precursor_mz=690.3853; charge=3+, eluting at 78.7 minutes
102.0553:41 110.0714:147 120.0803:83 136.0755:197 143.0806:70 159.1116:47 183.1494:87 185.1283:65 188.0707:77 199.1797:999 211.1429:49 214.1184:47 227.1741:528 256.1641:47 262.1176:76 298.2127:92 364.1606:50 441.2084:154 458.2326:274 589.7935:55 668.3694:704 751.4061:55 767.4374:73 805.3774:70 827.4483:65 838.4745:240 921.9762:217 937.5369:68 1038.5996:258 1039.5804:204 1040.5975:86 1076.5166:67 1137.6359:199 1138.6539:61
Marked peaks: {"y4": 458.2326, "y6": 668.3694, "y7": 767.4374, "y8": 838.4745, "y9": 937.5369, "y10": 1038.5996, "y18^2+": 921.9762, "b2": 227.1741, "b3": 298.2127, "y4-17": 441.2084, "a2": 199.1797, "int. AA": 143.0806, "int. PL-28": 183.1494, "int. LA": 185.1283, "int. PL": 211.1429, "int. AAA": 214.1184, "int. LAA": 256.1641, "int. PEH": 364.1606, "immonium E": 102.0553, "immonium H": 110.0714}
Peptide: LLAAAEPEHVTVAVPLPGQ[+0.9840]R
Assignment confidence: 85%
Alternative assignments: anything else, probability 15%
Mods: deamidation on Q19
Chemical formula: C93H153N25O28
Calculated monoisotopic mass: 2068.1317 Da
Error: +1.1 ppm
Bonds covered: 8 of 19

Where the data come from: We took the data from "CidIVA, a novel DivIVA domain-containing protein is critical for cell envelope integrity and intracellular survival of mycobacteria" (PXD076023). Sample details: organism: Mycobacterium smegmatis; material: cell lysate immunoprecipitate; treatment: anti-FLAG pull-down; time: 12 h growth. The proteins were cleaved with trypsin. Tandem mass spectra were obtained on orbitrap by means of HCD fragmentation.